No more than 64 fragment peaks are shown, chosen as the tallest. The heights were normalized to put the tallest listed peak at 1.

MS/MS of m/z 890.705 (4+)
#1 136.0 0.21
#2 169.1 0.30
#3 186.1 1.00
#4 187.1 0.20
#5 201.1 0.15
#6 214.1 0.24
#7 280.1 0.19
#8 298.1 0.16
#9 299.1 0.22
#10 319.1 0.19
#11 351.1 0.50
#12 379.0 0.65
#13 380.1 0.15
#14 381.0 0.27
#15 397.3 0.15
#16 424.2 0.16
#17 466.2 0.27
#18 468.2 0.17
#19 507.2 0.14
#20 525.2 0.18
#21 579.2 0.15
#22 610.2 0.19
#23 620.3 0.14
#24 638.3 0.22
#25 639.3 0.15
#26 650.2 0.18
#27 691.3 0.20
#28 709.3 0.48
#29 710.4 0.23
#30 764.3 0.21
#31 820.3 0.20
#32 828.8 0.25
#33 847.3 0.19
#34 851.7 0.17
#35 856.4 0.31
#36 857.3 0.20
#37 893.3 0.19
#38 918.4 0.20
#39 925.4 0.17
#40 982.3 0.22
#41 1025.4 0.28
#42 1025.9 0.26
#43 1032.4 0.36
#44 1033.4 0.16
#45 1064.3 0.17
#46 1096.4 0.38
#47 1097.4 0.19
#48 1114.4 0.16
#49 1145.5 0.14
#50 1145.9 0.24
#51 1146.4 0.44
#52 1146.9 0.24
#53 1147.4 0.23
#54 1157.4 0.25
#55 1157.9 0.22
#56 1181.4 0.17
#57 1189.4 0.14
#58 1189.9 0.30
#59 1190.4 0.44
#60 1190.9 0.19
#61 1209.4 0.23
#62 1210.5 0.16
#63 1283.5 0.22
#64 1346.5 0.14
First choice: NVPVTVAGIAFLSGGQSIEQSSAHLNAM(+15.99)NALFGSR
Confidence in the match: 99%
Formula: C154H247N45O50S
Calculated mass: 3558.7889 Da
Matched intensity: 38%
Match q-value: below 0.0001
Neutral mass: 3558.791 Da
Order taken from the database: N1-V2, P3-V6, A7-L12, G14-Q16, S17-I18, E19-S22, A27-M28, G33-R35
Peak annotations: a2 186.1, b2 214.1, y3 319.1, y4 466.2, y5 579.2, b6 610.2, y6 650.2, y13^2+ 709.3, y7 764.3, b18^2+ 856.4, y8-18 893.3, y17^2+ 925.4, y9 982.3, y19^2+ 1025.4, y10 1096.4, y10 M+1 1097.4, y22^2+ 1146.4, y23^2+ 1189.9, y11 1209.4, y11 M+1 1210.5, y12 1346.5

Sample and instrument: Taxon: Trichodesmium erythraeum IMS101. Sample details: strain: IMS101. The proteins had been digested by trypsin. The peptides were measured on Orbitrap Fusion. The fragment scans are low resolution (about ±0.5 m/z).